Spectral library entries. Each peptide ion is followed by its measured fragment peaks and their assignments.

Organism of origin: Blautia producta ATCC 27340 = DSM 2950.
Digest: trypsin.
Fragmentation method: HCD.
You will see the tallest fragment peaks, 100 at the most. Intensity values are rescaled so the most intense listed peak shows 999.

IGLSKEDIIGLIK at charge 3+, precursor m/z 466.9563
100.060 37
102.055 32 immonium E
113.419 29
116.071 69
123.116 37
129.102 999 y1-H2O+
130.086 351 y1-NH3+
143.118 496 a2+
147.112 552 y1+
171.113 422 b2+
171.925 31
181.097 32
198.123 88 int(SK-H2O)
199.180 40
201.123 69 int(LS)
216.134 427 int(SK)
234.177 64
240.133 39 int(KE-H2O)
242.186 80 y2-H2O+
258.144 51 int(KE)
260.196 342 y2+
284.196 154 b3+
327.169 44
345.176 56 int(SKE)
358.203 47
373.279 44 y3+
397.281 70 int(IIGL)
399.224 63 int(DIIG)
430.301 594 y4+
457.254 52
460.206 58 int(SKED)
486.254 60 int(KEDI)
497.265 59
510.258 50
512.302 38
514.822 160 y9++
515.276 85
528.263 53
543.386 363 y5+
545.295 67
547.234 32
549.332 51 y10-H2O++
549.837 53 y10-H2O++ 13C
558.336 470 y10++
558.415 49
573.295 66
596.318 41
611.892 45
614.878 73 y11++
630.313 166
634.381 105 y12-H2O++
641.348 125
643.388 802 y12++
656.473 168 y6+
686.369 84
715.398 90 a7+
725.382 68 b7-H2O+
743.393 399 b7+
769.442 95
771.494 403 y7+
800.412 40
811.450 42
828.480 80 a8+
838.466 47 b8-H2O+
856.476 358 b8+
882.521 86 y8-H2O+
883.536 47
895.483 62
900.537 784 y8+
913.497 342
969.551 99 b9+
1026.576 309 b10+
1028.631 191 y9+
1115.666 264 y10+
1117.650 60
1139.656 54 b11+
Reliability: high

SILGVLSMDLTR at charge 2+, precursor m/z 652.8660
101.070 84
102.054 288
103.047 54
106.049 60
110.070 174
116.070 196
120.065 155
120.080 488
129.101 227
130.049 173
130.085 96
132.101 110
133.060 148
136.075 150
143.117 64 int(LG-CO)
147.075 100
147.112 114
148.059 130
153.750 66
155.081 87
159.076 80
159.089 70
167.934 63
169.096 134
171.111 71 int(LG)
173.127 999 a2+
175.117 93 y1+
183.148 82
184.168 86
186.122 222
187.107 69
187.142 109 int(LT-CO)
191.117 68
197.127 81 int(LT-H2O)
199.070 59
199.179 153 int(IL-CO)
201.122 677 b2+
213.085 172
215.138 111 int(LT)
217.082 96
219.112 68
227.174 94 int(IL)
228.132 67
228.835 74
229.117 235 int(DL)
230.112 557
231.096 213
237.730 70
244.128 176
244.162 76
245.075 68
259.042 57
270.179 238 int(LGV)
284.122 206
299.168 73
312.152 124
316.147 82
329.180 97
353.215 80 b4-H2O+
354.210 83
355.154 78
371.225 165 b4+
380.191 80
389.248 151 y3+
397.207 195
496.274 82
504.275 106 y4+
512.236 72
554.327 111
631.290 136
635.309 106 y5+
688.548 77
722.345 700 y6+
778.394 89
835.427 992 y7+
934.498 185 y8+
991.517 830 y9+
1104.608 478 y10+
1105.587 169
Reliability: high

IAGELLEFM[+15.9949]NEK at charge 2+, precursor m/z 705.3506
101.071 186
102.055 462 immonium E
110.071 284
116.070 211
120.065 213
120.080 338 immonium F
129.065 196
129.102 507 y1-H2O+
130.049 382
130.085 224 y1-NH3+
133.060 152
136.061 154
136.075 216
141.101 94
143.117 158
147.075 387
147.112 227 y1+
148.059 165
155.081 124
157.133 885 a2+
159.077 113
159.090 119
169.097 132
170.045 100
171.112 125
173.091 206
173.128 282
183.112 148
185.127 754 b2+
185.164 111
186.123 204
187.070 273
187.107 101
197.127 174
199.070 161
199.179 184
201.086 189
201.122 657
213.086 213
215.138 213
216.097 156
217.081 166
217.117 163
226.117 107
227.175 197
229.117 254
229.153 125
230.112 659
231.096 264
241.080 102
242.148 430 b3+
243.132 230
244.091 143
244.127 406
244.164 143
245.076 155
245.111 247
258.107 562 int(AGE)
258.143 109 y2-H2O+
262.102 114
284.123 148
297.082 112
300.154 457 int(GEL)
314.169 173
326.168 108
343.197 276 a4+
353.181 96 b4-H2O+
355.158 112
356.216 109 int(ELL)
371.190 677 b4+
373.169 115 y3-NH3+
390.196 283 y3+
397.203 128
439.252 172
456.280 173 a5+
473.232 148 y4-CH4SO+
484.273 267 b5+
537.228 280 y4+
593.261 127
620.302 337 y5-CH4SO+
684.297 829 y5+
712.344 103
749.339 419 y6-CH4SO+
761.377 119
795.329 240 y6-H2O+
813.338 919 y6+
835.355 101
862.425 488 y7-CH4SO+
882.440 213
926.420 999 y7+
975.511 403 y8-CH4SO+
1039.505 589 y8+
1110.504 115
1122.544 159
1123.562 168
1161.572 525 y10-CH4SO+
1225.569 678 y10+
1232.610 202 y11-CH4SO+
1296.614 284 y11+
1297.596 152
Reliability: high

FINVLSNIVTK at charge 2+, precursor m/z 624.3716
102.055 442
110.071 177
112.112 152
114.066 82
116.070 224
118.086 104
120.066 124
120.080 999 immonium F
129.102 240 y1-H2O+
130.049 229
130.086 131 y1-NH3+
132.101 87
133.060 117
134.045 92
136.075 485
147.076 78
147.113 144 y1+
148.060 99
155.117 132
169.097 92
173.128 169
175.118 167
180.245 82
184.169 122
186.123 280
191.047 116
193.096 148
197.127 149
199.070 137
199.143 246
201.123 731
212.137 84
213.086 148
214.118 120
215.138 142
217.081 96
226.119 107
228.135 105
228.269 122
229.117 186
229.153 139
230.112 391
231.096 216
233.164 964 a2+
244.127 174
248.160 249 y2+
259.092 143
261.158 224 b2+
269.111 105
284.123 264
303.176 158
315.165 131 int(LSN)
316.705 95
327.202 107 int(INV)
344.179 105
347.227 130 y3+
354.606 86
356.182 91
375.201 415 b3+
414.232 101 int(NVLS)
428.252 127 int(LSNI)
512.228 99
533.266 131
542.252 113
571.256 104
574.358 121 y5+
594.458 94
606.330 156
641.360 113
646.344 125
661.383 344 y6+
742.338 133
761.376 161
774.470 687 y7+
814.863 124
823.863 202
840.218 101
873.538 219 y8+
912.453 275
987.579 730 y9+
1012.469 136
1290.687 117
Reliability: high